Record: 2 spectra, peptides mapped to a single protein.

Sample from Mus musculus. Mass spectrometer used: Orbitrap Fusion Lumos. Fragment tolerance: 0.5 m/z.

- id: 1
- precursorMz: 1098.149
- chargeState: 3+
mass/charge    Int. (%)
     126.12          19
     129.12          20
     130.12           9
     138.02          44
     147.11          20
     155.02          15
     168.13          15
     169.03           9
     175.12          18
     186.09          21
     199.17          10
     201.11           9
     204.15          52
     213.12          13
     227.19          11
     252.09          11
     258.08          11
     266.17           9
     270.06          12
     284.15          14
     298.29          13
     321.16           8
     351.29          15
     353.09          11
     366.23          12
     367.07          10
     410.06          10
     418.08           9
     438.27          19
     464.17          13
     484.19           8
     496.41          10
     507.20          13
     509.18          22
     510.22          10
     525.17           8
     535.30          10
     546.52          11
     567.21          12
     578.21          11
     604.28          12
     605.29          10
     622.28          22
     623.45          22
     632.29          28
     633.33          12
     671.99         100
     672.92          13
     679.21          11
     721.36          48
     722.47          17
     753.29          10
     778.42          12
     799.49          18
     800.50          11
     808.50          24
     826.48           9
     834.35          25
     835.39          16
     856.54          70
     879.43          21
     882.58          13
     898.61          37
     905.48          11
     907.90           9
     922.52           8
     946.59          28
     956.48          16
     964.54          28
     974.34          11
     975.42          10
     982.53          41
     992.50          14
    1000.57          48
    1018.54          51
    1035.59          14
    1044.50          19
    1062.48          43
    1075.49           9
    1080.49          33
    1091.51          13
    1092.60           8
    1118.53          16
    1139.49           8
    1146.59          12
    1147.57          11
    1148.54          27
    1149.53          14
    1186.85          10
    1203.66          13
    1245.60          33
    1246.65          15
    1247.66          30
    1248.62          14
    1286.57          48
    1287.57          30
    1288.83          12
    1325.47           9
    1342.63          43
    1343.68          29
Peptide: SSTEARPGTSTAGT(ph)PDGPEAPPGPDASPDASFGK, probability 98%
Peak identities: y1-H2O = 129.12, y1 = 147.11, b2 = 175.12, y2-H2O = 186.09, y2 = 204.15, b3-H2O = 258.08, y3 = 351.29, y4 = 438.27, y5 = 509.18, y5+i = 510.22, a6 = 604.28, y13(2+) = 623.45, b6 = 632.29, b6+i = 633.33, y14(2+) = 671.99, y7 = 721.36, y7+i = 722.47, b17-H3PO4(2+) = 778.42, y8 = 808.50, y9 = 879.43, b10-H2O = 956.48, b11 = 1075.49, y11 = 1091.51, y11+i = 1092.60, a12 = 1118.53, b12 = 1146.59, b12+i = 1147.57, y12 = 1148.54, y12+i = 1149.53, y25(2+) or b13 = 1203.66, y13 = 1245.60, y13+i = 1246.65, b27(2+) or b14-H3PO4 = 1286.57, y14 = 1342.63

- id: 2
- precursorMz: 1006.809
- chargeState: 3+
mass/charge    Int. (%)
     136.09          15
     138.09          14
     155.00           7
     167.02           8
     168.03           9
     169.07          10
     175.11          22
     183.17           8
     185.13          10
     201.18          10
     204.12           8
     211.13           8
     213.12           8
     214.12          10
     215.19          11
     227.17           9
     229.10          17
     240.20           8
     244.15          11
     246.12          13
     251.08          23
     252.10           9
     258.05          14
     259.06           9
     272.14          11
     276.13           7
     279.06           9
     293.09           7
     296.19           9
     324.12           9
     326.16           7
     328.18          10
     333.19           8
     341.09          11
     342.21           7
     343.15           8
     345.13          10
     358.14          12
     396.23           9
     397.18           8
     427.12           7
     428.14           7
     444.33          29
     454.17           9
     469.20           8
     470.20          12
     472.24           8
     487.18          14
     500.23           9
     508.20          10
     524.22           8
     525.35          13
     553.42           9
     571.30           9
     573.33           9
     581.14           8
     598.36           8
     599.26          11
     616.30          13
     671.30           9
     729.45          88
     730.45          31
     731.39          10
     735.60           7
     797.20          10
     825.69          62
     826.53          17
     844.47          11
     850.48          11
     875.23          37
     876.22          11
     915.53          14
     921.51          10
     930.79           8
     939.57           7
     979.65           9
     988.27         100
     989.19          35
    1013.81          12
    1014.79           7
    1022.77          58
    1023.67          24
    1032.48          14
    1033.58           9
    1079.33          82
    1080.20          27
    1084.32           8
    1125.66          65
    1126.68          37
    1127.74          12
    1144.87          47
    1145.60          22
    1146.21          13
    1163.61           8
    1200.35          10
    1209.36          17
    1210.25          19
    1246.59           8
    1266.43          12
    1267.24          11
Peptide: GSMNNEMLS(ph)PEVGPVRDPLADGVEVLGR, probability 99%
Peak identities: y1 = 175.11, y2-H2O = 214.12, b3 = 276.13, y3-NH3 = 328.18, y3 = 345.13, y4 = 444.33, b5-NH3 = 487.18, y5 = 573.33, y7 = 729.45, y7+i = 730.45, y15(2+) = 797.20, y16(2+) = 825.69, y8 = 844.47, y17(2+) = 875.23, y9 = 915.53, y18(2+) = 939.57, y19(2+) = 988.27, y20-H3PO4(2+) = 1022.77, y21-H3PO4(2+) or b20-H2O(2+) = 1079.33, y11 = 1125.66, y11+i = 1126.68, b21(2+) = 1145.60, y23-H3PO4(2+) = 1209.36

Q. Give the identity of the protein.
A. Membrane-associated phosphatidylinositol transfer protein 1 (Pitpnm1, O35954).

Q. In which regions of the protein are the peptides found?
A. SSTEARPGTSTAGTPDGPEAPPGPDASPDASFGK (274-307), GSMNNEMLSPEVGPVRDPLADGVEVLGR (592-619).

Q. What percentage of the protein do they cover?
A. That is 62 of 1243 residues, so 5%.